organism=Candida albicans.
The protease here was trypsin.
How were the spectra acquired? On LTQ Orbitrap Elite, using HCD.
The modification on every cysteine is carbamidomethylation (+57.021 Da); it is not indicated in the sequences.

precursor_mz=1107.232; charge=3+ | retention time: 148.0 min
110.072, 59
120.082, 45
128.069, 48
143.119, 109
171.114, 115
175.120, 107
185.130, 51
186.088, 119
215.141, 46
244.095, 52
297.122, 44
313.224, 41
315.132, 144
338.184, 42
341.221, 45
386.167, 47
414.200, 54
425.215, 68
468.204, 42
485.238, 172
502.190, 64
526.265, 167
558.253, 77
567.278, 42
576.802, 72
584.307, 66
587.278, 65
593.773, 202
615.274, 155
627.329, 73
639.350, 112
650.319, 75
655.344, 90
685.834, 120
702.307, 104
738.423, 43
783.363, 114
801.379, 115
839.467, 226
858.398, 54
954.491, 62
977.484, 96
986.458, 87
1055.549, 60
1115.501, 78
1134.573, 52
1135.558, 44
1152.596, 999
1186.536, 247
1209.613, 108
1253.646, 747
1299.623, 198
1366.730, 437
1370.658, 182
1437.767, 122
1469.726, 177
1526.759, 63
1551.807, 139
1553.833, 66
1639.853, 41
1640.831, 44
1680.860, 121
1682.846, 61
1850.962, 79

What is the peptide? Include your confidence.
GFCHLSVGQEAIAVGIENAITPTDTVITSYR, very strong, 99%

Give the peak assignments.
mz,ion
1152.596,y10
1253.646,y11
1366.730,y12
1186.536,b11
839.467,y7
593.773,b11^2+
1299.623,b12
1370.658,b13
1469.726,b14
526.265,y4
615.274,b5
315.132,internal-GQE
1551.807,y14
1437.767,y13
1680.860,y15
685.834,b13^2+
186.088,internal-GQ
801.379,b7
171.114,internal-AV
783.363,b7-H2O
639.350,y5
143.119,internal-AV-CO
175.120,y1
702.307,b6
977.484,b19^2+
986.458,b9
1850.962,y17
1115.501,b10
558.253,b10^2+
650.319,b12^2+
627.329,y11^2+
576.802,y10^2+
425.215,y3
587.278,a5
502.190,b4
1526.759,b15
954.491,y8
1055.549,y9
110.072,imm H
414.200,internal-VGQE
858.398,b8
244.095,internal-EN
185.130,internal-AI
386.167,internal-GQEA
215.141,internal-IT
120.082,imm F
341.221,internal-IAVG
297.122,internal-GQE-H2O
738.423,y6
338.184,y2

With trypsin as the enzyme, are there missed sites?
It has none.

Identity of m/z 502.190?
m/z 502.190, ion b4, the first 4 residues (GFCH), charge 1+.

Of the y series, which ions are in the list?
y1, y2, y3, y4, y5, y6, y7, y8, y9, y10, y11, y12, y13, y14, y15 and y17.